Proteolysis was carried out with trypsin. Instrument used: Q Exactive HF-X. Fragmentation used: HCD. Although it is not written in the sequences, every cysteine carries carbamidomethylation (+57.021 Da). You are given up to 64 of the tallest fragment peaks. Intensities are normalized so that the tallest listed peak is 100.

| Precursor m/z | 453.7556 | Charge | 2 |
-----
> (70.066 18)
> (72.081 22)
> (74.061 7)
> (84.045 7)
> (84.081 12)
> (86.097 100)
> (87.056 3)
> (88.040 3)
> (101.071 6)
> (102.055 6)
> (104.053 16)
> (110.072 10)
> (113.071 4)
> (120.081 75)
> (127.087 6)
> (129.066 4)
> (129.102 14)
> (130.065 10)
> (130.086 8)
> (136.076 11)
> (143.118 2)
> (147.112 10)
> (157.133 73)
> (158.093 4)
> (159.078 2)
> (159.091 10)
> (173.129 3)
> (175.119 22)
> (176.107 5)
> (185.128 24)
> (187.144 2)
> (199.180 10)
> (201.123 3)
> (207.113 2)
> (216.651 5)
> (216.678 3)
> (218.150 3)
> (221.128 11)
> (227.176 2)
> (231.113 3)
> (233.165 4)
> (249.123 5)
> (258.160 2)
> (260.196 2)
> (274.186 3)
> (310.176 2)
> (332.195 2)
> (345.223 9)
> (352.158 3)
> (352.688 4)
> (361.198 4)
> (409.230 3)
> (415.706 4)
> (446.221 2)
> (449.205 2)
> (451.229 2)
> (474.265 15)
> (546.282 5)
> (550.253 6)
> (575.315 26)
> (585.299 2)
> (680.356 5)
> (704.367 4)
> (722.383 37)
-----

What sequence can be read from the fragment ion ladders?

Neutral mass 905.497 Da (precursor m/z 453.7556, 2+).

y ions: C-terminus first, starting mass water plus a proton (19.018):
y1 175.119: +156.101 = R
y2 274.186: +99.067 = V
y3 345.223: +71.037 = A
y4 474.265: +129.042 = E
y5 575.315: +101.050 = T
y6 722.383: +147.068 = F
End of the y ladder to MH+: 184.12 = possibly A + L/I (order not shown)

Start at 1.007 (a proton) and follow the b series from the N-terminus:
b2 185.128: +184.121 = possibly A + L/I (order not shown)
b3 332.195: +147.067 = F

From these steps alone: <gap 184.121>FTEAVR.

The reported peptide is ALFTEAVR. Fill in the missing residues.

The gap of 184.121 is AL, calculated 184.121.
The peptide's calculated mass is 905.497 Da.

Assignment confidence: 0.99
What each peak is: 86.097 is imm. L/I | 120.081 is imm. F | 157.133 is a2 | 722.383 is y6 | 575.315 is y5 | 185.128 is b2 | 72.081 is imm. V | 175.119 is y1 | 474.265 is y4 | 221.128 is int. FT-CO | 345.223 is y3 | 84.045 is imm. E-H2O | 74.061 is imm. T | 102.055 is imm. E | 249.123 is int. FT | 158.093 is y1-NH3 | 704.367 is y6-H2O | 352.688 is y6-H2O(2+) | 409.230 is y7-H2O(2+) | 231.113 is int. FT-H2O | 274.186 is y2 | 449.205 is int. FTEA | 332.195 is b3